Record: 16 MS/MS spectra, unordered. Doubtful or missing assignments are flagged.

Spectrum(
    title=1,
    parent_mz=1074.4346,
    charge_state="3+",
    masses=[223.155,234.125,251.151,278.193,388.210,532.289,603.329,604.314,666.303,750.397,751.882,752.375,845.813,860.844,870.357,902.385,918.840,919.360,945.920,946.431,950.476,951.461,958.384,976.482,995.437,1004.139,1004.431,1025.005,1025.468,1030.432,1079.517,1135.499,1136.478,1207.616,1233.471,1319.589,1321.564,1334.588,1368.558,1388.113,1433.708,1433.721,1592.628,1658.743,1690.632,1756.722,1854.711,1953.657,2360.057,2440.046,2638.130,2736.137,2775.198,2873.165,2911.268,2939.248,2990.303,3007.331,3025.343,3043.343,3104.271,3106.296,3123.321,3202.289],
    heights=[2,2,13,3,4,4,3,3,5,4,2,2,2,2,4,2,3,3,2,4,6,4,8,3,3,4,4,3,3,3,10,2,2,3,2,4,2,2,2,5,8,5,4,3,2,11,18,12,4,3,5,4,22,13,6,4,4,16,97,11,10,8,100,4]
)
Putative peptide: LHHYDERS[+79.9663]DGESDS[+79.9663]PEKEAEFAPYPR - probable; else LHHYDERS[+79.9663]DGES[+79.9663]DSPEKEAEFAPYPR - unlikely
Monoisotopic mass: 3220.2812 Da
Backbone bonds with an ion: 11 of 25
Peak labels for the leading candidate: 223.16 is a2, 251.15 is b2, 388.21 is b3, 532.29 is y4, 603.33 is y5, 604.31 is y10++, 666.30 is b5, 750.40 is y6, 845.81 is b14-H3PO4++, 950.48 is y8, 1079.52 is y9, 1135.50 is b9-H3PO4, 1207.62 is y10, 1233.47 is b9, 1321.56 is b11-H3PO4, 1368.56 is y23-H3PO4++, 1433.71 is y12, 1690.63 is b14-H3PO4, 2736.14 is y23-H3PO4, 2873.17 is y24-H3PO4

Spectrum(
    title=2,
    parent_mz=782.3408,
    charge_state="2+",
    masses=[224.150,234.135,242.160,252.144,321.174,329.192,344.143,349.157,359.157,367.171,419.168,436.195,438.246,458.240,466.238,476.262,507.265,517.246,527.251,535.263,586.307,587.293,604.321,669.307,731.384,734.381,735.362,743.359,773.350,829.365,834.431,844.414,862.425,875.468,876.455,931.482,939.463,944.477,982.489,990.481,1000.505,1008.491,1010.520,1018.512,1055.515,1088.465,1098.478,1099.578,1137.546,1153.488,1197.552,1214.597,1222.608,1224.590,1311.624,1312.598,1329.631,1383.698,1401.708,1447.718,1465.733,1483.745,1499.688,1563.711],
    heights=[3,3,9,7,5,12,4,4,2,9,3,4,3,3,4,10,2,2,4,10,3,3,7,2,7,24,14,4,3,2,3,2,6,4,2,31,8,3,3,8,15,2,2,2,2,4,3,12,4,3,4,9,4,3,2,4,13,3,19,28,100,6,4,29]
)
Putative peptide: KDDVS[+79.9663]PVM[+15.9949]QFSSK - probable
Monoisotopic mass: 1562.6688 Da
Backbone bonds with an ion: 3 of 12
Peak labels: 321.17 is y3, 359.16 is b3, 527.25 is b5-H3PO4, 669.31 is y12-H3PO4++, 773.35 is precursor-H2O++, 939.46 is y8, 1008.49 is y9-H3PO4, 1088.47 is y9-H2O

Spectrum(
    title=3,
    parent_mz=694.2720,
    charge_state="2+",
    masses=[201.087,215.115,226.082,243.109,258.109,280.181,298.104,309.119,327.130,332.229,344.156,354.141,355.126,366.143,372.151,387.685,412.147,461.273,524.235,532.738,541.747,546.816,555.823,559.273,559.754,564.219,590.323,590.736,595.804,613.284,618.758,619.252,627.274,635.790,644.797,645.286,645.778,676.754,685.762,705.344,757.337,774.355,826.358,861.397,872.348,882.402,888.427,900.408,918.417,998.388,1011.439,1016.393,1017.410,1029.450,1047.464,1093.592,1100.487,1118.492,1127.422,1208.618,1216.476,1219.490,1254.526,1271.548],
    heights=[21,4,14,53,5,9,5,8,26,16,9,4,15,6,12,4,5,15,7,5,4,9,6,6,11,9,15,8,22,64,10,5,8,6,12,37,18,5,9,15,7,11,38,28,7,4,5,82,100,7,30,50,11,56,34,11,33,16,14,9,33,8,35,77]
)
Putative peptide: NQKM[+15.9949]Y[+79.9663]EAS[+79.9663]IK - possible
Peak labels: 215.12 is a2, 226.08 is b2-NH3, 243.11 is b2, 524.24 is y8-H3PO4++, 564.22 is y8-H2O++, 627.27 is y5, 645.29 is precursor-H3PO4++, 685.76 is precursor-NH3++, 1047.46 is y8-H3PO4, 1127.42 is y8-H2O

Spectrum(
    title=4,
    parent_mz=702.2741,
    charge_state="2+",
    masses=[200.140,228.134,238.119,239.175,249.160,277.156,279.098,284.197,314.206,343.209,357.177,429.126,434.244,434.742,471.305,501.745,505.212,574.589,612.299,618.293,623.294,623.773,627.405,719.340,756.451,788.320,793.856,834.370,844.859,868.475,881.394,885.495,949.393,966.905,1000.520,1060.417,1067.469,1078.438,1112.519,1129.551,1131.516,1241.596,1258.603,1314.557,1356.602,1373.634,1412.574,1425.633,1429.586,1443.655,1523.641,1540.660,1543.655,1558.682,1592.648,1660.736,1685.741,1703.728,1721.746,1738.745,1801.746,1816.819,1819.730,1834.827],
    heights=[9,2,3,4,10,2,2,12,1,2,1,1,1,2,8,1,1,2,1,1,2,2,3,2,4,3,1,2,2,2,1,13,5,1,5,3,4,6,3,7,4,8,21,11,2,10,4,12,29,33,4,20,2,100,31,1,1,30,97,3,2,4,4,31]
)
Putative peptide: NLEDDTLS[+79.9663]EC[+57.0215]K - likely; else NLEDDT[+79.9663]LSEC[+57.0215]K - unlikely
Peak labels for the leading candidate: 200.14 is a2, 228.13 is b2, 357.18 is b3, 505.21 is y4-H3PO4, 618.29 is y5-H3PO4, 719.34 is y6-H3PO4, 834.37 is y7-H3PO4, 949.39 is y8-H3PO4, 1078.44 is y9-H3PO4

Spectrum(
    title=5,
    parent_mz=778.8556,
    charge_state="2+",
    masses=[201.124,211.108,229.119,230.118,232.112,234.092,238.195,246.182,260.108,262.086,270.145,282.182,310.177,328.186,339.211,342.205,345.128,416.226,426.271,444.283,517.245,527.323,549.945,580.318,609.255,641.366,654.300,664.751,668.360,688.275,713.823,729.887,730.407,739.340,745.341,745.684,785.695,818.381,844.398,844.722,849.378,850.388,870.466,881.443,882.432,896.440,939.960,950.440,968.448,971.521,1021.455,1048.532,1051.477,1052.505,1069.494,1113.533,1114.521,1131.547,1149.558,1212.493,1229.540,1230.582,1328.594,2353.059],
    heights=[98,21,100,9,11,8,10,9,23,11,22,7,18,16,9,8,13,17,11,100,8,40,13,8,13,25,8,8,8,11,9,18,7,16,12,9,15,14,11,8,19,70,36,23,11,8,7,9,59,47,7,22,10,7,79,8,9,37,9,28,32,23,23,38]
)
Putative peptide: EVVC[+57.0215]TTQNT[+79.9663]PTVK - confident
Monoisotopic mass: 1555.6953 Da
Backbone bonds with an ion: 7 of 12
Peak labels: 201.12 is a2, 211.11 is b2-H2O, 229.12 is b2, 232.11 is int VC[+57.0215]-CO, 234.09 is int C[+57.0215]T-CO, 246.18 is y2, 260.11 is int VC[+57.0215], 262.09 is int C[+57.0215]T, 310.18 is b3-H2O, 328.19 is b3, 426.27 is y4-H2O, 444.28 is y4, 527.32 is y5-H3PO4, 641.37 is y6-H3PO4, 739.34 is y6, 818.38 is b7, 870.47 is y8-H3PO4, 950.44 is y8-H2O, 968.45 is y8, 971.52 is y9-H3PO4, 1051.48 is y9-H2O, 1069.49 is y9, 1131.55 is y10-H3PO4, 1212.49 is y10-NH3, 1328.59 is y11

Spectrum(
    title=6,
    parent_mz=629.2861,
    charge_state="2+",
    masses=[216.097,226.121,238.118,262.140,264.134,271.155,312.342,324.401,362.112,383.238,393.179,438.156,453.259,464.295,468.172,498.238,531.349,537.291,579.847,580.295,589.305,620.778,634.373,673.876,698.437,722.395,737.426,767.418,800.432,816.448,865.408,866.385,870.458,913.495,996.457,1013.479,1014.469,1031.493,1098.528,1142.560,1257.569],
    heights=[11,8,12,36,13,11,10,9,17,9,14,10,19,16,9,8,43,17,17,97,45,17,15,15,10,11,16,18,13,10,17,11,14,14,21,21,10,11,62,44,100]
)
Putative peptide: NRS[+79.9663]IVTNMDK - confident
Monoisotopic mass: 1256.5584 Da
Backbone bonds with an ion: 4 of 9
Peak labels: 262.14 is y2, 271.16 is b2, 393.18 is y3, 438.16 is b3, 453.26 is b4-H3PO4, 580.30 is precursor-H3PO4++, 620.78 is precursor-NH3++, 767.42 is b7-H3PO4, 865.41 is b7, 996.46 is b8, 1013.48 is b9-H3PO4

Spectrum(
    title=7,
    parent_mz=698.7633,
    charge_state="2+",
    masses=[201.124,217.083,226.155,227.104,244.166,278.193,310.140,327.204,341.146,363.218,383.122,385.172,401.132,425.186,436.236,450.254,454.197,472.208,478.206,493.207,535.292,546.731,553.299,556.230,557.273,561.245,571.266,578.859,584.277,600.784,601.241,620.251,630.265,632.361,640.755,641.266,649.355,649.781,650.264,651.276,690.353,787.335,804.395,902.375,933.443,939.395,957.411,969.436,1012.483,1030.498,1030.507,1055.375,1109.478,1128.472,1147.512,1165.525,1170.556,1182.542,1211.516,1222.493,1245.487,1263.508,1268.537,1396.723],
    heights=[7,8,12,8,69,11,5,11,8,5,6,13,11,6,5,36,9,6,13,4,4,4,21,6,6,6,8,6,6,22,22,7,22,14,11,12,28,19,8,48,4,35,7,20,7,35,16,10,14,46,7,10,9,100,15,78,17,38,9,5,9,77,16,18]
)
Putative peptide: ST[+79.9663]PENHPET[+79.9663]PK - possible; else S[+79.9663]TPENHPET[+79.9663]PK - unlikely
Peak labels for the leading candidate: 226.16 is y2-H2O, 244.17 is y2, 327.20 is y3-H3PO4, 341.15 is int PEN, 478.21 is int PENH, 553.30 is y5-H3PO4, 556.23 is y9-NH3++, 649.78 is precursor-H3PO4++, 651.28 is y5, 690.35 is y6-H3PO4, 804.40 is y7-H3PO4, 902.38 is y7, 933.44 is y8-H3PO4, 1030.50 is y9-H3PO4, 1055.38 is b9-H3PO4, 1128.47 is y9, 1211.52 is y10-H3PO4

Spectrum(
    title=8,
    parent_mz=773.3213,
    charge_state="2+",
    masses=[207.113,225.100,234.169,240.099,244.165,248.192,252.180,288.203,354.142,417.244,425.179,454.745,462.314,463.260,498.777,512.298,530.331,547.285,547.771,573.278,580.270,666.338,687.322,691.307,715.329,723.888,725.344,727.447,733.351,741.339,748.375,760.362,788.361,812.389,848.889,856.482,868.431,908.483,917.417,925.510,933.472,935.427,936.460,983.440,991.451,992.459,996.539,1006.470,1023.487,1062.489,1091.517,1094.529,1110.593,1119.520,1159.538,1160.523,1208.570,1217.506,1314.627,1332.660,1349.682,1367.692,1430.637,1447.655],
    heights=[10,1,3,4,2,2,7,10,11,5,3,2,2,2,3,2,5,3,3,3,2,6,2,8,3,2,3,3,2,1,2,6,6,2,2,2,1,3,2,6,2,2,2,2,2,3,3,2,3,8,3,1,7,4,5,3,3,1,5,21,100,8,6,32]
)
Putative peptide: [-17.0265]-QQNAS[+79.9663]ES[+79.9663]KLELR - probable
Monoisotopic mass: 1544.6273 Da
Backbone bonds with an ion: 6 of 11
Peak labels: 240.10 is b2, 288.20 is y2, 354.14 is b3, 417.24 is y3, 425.18 is b4, 530.33 is y4, 547.77 is y9-H3PO4++, 727.45 is y6-H3PO4, 936.46 is y7-H2O, 1023.49 is y8-H3PO4, 1094.53 is y9-H3PO4, 1208.57 is y10-H3PO4

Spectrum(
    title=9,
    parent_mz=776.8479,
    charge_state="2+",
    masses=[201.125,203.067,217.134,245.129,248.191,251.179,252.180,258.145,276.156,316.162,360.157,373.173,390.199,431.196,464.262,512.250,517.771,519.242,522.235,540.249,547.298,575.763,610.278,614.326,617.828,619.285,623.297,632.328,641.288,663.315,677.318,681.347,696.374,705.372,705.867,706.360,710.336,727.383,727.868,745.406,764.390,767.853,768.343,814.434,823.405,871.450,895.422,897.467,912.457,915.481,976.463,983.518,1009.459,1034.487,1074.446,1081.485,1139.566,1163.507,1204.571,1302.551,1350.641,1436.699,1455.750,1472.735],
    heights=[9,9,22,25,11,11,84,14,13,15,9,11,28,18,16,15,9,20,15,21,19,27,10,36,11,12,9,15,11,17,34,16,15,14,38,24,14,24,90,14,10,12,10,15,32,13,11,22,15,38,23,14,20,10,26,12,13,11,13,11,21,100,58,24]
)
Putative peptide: SDLSHTS[+79.9663]LLENEK - confident
Monoisotopic mass: 1551.6818 Da
Backbone bonds with an ion: 10 of 12
Peak labels: 203.07 is b2, 258.15 is y2-H2O, 276.16 is y2, 373.17 is y3-NH3, 390.20 is y3, 512.25 is a5, 519.24 is y4, 522.24 is b5-H2O, 540.25 is b5, 575.76 is y9++, 610.28 is y10-H2O++, 614.33 is y5-H2O, 619.29 is y10++, 632.33 is y5, 641.29 is b6, 727.87 is precursor-H3PO4++, 745.41 is y6, 767.85 is precursor-H2O++, 768.34 is precursor-NH3++, 814.43 is y7-H3PO4, 823.41 is b8-H3PO4, 915.48 is y8-H3PO4, 1139.57 is y10-H3PO4, 1163.51 is b10, 1350.64 is y11

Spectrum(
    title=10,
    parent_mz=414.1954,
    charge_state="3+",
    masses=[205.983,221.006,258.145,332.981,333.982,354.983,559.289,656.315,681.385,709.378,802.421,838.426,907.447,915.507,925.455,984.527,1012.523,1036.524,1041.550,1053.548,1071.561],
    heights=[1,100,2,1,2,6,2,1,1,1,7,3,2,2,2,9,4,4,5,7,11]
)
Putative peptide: ASS[+79.9663]LSRPWEK - likely; else AS[+79.9663]SLSRPWEK - unlikely
Peak labels for the leading candidate: 258.15 is y2-H2O, 559.29 is y4, 802.42 is y6, 915.51 is y7, 984.53 is y8-H3PO4, 1071.56 is y9-H3PO4

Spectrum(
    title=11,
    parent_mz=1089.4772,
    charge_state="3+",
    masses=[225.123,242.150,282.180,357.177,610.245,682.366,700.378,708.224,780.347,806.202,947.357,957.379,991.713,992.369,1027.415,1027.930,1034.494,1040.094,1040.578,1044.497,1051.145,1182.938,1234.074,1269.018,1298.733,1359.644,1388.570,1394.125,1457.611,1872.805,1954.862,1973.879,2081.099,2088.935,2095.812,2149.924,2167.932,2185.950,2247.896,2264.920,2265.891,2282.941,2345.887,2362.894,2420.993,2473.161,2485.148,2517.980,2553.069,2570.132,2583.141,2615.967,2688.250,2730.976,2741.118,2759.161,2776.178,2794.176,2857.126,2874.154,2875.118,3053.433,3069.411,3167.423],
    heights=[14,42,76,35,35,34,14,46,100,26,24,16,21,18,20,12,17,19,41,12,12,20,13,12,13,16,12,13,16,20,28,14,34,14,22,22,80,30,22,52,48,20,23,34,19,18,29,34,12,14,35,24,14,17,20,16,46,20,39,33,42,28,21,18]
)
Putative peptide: GPLNSESSNQSLC[+57.0215]SVGSLS[+79.9663]DKEVET[+79.9663]PEKK - unlikely; else GPLNSESSNQSLC[+57.0215]SVGS[+79.9663]LSDKEVET[+79.9663]PEKK - unlikely; else GPLNSESSNQSLC[+57.0215]S[+79.9663]VGSLSDKEVET[+79.9663]PEKK - unlikely
Peak labels for the leading candidate: 242.15 is y4-H2O++, 1034.49 is y18-H3PO4++, 1394.13 is y25-H3PO4++, 1954.86 is y17-H3PO4

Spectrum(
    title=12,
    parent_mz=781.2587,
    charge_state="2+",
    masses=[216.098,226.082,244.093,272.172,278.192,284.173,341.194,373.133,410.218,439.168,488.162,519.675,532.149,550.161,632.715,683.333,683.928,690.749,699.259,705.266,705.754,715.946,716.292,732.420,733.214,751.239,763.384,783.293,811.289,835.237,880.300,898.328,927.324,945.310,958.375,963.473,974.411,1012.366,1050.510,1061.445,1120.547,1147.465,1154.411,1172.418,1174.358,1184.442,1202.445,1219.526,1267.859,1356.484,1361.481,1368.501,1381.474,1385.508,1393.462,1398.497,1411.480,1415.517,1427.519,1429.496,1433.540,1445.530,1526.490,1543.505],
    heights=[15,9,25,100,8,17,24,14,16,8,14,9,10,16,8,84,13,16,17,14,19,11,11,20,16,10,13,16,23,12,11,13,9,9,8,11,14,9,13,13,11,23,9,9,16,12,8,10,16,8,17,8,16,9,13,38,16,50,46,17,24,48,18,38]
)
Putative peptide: ENYS[+79.9663]HHT[+79.9663]QDDR - possible; else ENY[+79.9663]S[+79.9663]HHTQDDR - unlikely; else ENY[+79.9663]SHHT[+79.9663]QDDR - unlikely
Peak labels for the leading candidate: 216.10 is a2, 226.08 is b2-H2O, 244.09 is b2

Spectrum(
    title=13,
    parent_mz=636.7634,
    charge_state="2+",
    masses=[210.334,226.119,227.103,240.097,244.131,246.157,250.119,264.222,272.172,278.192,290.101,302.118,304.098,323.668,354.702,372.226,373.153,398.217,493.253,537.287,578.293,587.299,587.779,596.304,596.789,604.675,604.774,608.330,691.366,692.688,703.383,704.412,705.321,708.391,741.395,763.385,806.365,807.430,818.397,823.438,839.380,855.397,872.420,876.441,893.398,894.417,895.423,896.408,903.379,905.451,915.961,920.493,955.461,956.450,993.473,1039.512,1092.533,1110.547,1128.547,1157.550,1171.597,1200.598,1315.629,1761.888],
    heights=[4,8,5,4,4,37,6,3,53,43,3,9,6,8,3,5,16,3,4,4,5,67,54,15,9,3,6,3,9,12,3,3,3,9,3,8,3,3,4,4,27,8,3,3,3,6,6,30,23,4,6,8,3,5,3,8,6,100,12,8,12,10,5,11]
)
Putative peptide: [+42.0106]-M[+15.9949]NYPGRGS[+79.9663]PR - confident
Monoisotopic mass: 1271.5118 Da
Backbone bonds with an ion: 3 of 9
Peak labels: 240.10 is b2-CH4SO, 272.17 is y2, 304.10 is b2, 354.70 is y7-H3PO4++, 398.22 is y4-H3PO4, 493.25 is y9-H3PO4++, 587.78 is precursor-H3PO4++, 708.39 is y7-H3PO4, 806.37 is y7, 903.38 is b8-H3PO4

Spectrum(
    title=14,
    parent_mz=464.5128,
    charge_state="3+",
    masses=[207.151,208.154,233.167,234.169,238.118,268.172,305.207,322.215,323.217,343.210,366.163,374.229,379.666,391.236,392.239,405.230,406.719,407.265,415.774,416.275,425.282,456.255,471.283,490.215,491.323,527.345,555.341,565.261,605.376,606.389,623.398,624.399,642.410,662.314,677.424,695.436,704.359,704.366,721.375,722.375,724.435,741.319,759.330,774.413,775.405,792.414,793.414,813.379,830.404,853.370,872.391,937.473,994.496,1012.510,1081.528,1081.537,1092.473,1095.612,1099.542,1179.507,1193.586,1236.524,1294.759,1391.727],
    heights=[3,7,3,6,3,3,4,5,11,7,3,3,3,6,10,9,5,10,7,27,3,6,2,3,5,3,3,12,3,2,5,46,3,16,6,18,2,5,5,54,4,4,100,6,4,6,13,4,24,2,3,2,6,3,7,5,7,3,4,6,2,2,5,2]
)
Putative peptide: GGS[+79.9663]GYHSRS[+79.9663]PAR - possible; else GGSGY[+79.9663]HSRS[+79.9663]PAR - unlikely; else GGS[+79.9663]GYHS[+79.9663]RSPAR - unlikely; else GGS[+79.9663]GY[+79.9663]HSRSPAR - unlikely
Peak labels for the leading candidate: 343.21 is y3, 792.41 is y7-H3PO4, 872.39 is y7-H2O, 1012.51 is y9-H3PO4, 1092.47 is y9-H2O, 1179.51 is y10-H3PO4, 1236.52 is y11-H3PO4

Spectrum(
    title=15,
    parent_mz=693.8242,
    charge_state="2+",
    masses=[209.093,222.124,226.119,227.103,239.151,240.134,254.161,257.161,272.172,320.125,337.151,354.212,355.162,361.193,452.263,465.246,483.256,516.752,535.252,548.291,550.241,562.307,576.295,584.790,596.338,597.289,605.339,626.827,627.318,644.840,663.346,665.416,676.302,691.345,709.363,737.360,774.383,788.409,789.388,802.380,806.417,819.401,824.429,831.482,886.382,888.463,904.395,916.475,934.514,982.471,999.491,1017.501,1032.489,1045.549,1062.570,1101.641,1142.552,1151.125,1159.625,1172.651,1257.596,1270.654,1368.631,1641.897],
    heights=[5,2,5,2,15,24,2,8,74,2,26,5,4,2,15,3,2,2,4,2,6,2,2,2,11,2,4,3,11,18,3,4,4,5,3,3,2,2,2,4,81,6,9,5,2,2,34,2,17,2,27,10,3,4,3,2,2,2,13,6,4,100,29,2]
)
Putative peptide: EPQKPEQPT[+79.9663]PR - confident
Monoisotopic mass: 1385.6340 Da
Backbone bonds with an ion: 6 of 10
Peak labels: 209.09 is b2-H2O, 226.12 is int PQ, 227.10 is b2, 254.16 is y2-H2O, 257.16 is int QK, 272.17 is y2, 337.15 is b3-H2O, 354.21 is int PQK, 355.16 is b3, 452.26 is y4-H3PO4, 465.25 is b4-H2O, 483.26 is b4, 516.75 is y8++, 550.24 is y4, 644.84 is precursor-H3PO4++, 691.35 is b6-H2O, 806.42 is y7-H3PO4, 819.40 is b7-H2O, 886.38 is y7-H2O, 904.40 is y7, 934.51 is y8-H3PO4, 1017.50 is b9-H3PO4, 1032.49 is y8, 1062.57 is y9-H3PO4, 1159.63 is y10-H3PO4, 1257.60 is y10

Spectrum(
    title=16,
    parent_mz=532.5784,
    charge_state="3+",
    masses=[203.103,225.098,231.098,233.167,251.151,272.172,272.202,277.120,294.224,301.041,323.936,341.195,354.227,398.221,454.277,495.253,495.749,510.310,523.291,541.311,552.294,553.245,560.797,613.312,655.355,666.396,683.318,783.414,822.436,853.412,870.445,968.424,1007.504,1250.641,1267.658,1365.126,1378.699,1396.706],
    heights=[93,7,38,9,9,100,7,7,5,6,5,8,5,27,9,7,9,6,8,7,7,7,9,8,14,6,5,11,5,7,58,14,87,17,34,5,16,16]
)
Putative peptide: TEFLHSQNSLS[+79.9663]PR - probable
Monoisotopic mass: 1594.7141 Da
Backbone bonds with an ion: 4 of 12
Peak labels: 203.10 is a2, 225.10 is int HS, 231.10 is b2, 251.15 is int LH, 272.17 is y2, 277.12 is int EF, 341.20 is y3-H3PO4, 398.22 is int FLH, 454.28 is y4-H3PO4, 541.31 is y5-H3PO4, 553.25 is y9++, 560.80 is y10-H3PO4++, 655.36 is y6-H3PO4, 683.32 is y11++, 783.41 is y7-H3PO4, 870.45 is y8-H3PO4, 968.42 is y8, 1007.50 is y9-H3PO4, 1267.66 is y11-H3PO4, 1396.71 is y12-H3PO4

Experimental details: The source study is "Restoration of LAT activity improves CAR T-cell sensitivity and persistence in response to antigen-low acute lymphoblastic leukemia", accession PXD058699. Organism(s): Homo sapiens. Enzyme: trypsin. The peptides were measured on Q Exactive HF-X. Processing: isotope clusters collapsed and converted to charge 1; other peaks left as measured.